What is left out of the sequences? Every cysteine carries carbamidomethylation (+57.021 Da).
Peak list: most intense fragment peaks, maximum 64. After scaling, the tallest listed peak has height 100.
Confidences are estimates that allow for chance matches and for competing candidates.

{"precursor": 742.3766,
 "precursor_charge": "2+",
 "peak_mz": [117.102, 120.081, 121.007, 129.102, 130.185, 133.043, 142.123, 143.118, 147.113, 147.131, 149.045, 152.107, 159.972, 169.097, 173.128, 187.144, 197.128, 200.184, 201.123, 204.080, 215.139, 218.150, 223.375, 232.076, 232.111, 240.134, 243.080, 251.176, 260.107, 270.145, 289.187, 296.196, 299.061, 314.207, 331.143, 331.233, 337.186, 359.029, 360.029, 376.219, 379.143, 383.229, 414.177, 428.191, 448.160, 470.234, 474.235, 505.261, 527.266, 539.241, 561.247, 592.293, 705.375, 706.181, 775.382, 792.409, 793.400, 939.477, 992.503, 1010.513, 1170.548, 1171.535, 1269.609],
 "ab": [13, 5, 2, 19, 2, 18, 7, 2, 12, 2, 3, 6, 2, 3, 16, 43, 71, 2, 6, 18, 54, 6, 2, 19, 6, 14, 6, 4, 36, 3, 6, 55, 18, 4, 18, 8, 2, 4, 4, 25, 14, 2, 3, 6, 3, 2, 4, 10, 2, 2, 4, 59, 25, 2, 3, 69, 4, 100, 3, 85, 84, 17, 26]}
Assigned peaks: 147.113 y1 +K, 218.150 y2 +A, 289.187 y3 +A, 376.219 y4 +S, 505.261 y5 +E, 592.293 y6 +S, 705.375 y7 +I, 792.409 y8 +S, 939.477 y9 +F, 1010.513 y10 +A, 1170.548 y11 +C, 1269.609 y12 +V, 215.139 b2 +LT, 314.207 b3 +V, 474.235 b4 +C, 129.102 y1-H2O, 201.123 y2-NH3, 775.382 y8-NH3, 992.503 y10-H2O, 197.128 b2-H2O, 296.196 b3-H2O, 527.266 b5-H2O, 187.144 a2, 204.080 internal CA-CO, 232.076 internal CA, 232.111 internal VC-CO, 260.107 internal VC, 331.143 internal VCA, 379.143 internal CAF, 120.081 immonium F, 133.043 immonium C(cam)
Peptide call: LTVCAFSISESAAK
Conf.: 99%
Runners-up: none
PTMs: only the fixed ones
Precursor mass error: -0.1 ppm
Backbone bonds with an ion: 12 of 13
Order not shown by the fragments: L1-T2

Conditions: Organism(s): Nitrososphaera viennensis EN76. Conditions of this sample: strain: EN76; material: cells; treatment: copper limitation (TETA chelator); time: 13 days; extract: TRIzol protein extract. Proteolysis was carried out with trypsin. Instrument | Q Exactive Plus. Note that fragments of known charge are reported as if singly charged.